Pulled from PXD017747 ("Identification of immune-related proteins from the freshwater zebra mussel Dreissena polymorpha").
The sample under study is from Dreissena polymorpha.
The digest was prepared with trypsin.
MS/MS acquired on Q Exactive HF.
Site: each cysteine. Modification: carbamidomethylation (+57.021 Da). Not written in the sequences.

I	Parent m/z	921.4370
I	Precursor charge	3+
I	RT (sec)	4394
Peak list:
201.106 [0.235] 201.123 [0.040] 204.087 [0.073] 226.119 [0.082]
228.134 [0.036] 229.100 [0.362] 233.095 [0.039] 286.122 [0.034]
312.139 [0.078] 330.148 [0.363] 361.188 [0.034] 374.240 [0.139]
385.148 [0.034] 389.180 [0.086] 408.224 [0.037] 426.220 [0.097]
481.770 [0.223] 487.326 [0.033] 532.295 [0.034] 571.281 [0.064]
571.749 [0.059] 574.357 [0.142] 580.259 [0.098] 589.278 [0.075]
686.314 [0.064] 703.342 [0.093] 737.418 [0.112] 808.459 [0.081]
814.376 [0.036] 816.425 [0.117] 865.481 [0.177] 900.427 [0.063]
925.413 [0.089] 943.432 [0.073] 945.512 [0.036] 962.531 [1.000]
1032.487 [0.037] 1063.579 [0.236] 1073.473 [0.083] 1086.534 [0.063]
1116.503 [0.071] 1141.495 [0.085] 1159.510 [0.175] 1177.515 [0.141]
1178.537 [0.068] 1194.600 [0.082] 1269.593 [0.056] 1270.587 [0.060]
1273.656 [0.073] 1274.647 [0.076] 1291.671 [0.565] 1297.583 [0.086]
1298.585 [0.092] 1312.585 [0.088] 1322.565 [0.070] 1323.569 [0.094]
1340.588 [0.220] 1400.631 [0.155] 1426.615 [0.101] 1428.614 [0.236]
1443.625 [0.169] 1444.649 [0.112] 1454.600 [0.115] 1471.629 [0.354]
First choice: ENK[Carbamyl]GDRAEFSYMPMTPGAYSINIK
Chance of being right: 85%
Modifications: carbamylation on K3; Calculated monoisotopic mass: 2761.2840 Da; Precursor mass error: +1.9 ppm; Explained intensity: 75%; Bonds covered: 13 of 23; Source protein: Filamin-A (DPMN_032751, A0A9D4RKE0); Organism: Dreissena polymorpha
Labelled peaks: 201.106 internal MP-CO; 201.123 internal SI; 226.119 internal PGA; 228.134 internal IN; 229.100 internal MP; 233.095 internal MT; 312.139 internal PMT-H2O; 330.148 internal PMT; 374.240 y3; 389.180 internal PGAY; 481.770 y9++; 487.326 y4; 532.295 y10++; 574.357 y5; 580.259 b10-H2O++; 703.342 y13-NH3++; 737.418 y6; 808.459 y7; 814.376 b7; 865.481 y8; 925.413 b8-H2O; 943.432 b8; 945.512 y9-NH3; 962.531 y9; 1063.579 y10; 1073.473 b9-NH3; 1159.510 b10-H2O; 1177.515 b10; 1273.656 y12-H2O; 1274.647 y12-NH3; 1291.671 y12; 1312.585 a11; 1322.565 b11-H2O; 1323.569 b11-NH3; 1340.588 b11; 1443.625 a12; 1454.600 b12-NH3; 1471.629 b12